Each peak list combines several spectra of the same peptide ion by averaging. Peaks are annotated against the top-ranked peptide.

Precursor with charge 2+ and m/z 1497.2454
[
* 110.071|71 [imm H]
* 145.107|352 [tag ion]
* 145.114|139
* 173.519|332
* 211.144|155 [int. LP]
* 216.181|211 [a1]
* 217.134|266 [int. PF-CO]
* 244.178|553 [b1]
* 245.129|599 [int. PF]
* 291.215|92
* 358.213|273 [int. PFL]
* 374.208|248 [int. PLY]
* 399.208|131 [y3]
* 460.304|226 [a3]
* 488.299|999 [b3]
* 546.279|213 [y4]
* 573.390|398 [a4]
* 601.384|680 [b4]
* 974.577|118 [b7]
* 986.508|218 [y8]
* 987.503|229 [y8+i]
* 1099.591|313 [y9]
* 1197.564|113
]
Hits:
* [iTRAQ4plex]-VPFLPLYVTTC[Carbamidomethyl]DNDDLPTLEFHSR (confidence 0.90)
Monoisotopic mass: 2992.4762 Da
Share of listed intensity explained: 90%
Cleavages seen: 8 of 23
Protein match: Plasmepsin IV (PMIV, Q8IM16)
Order not fixed by the main ion series: P2-F3, P5-Y7, V8-D15, P17-E20, H22-R24

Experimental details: Species: Plasmodium falciparum. Fragmentation mode: HCD.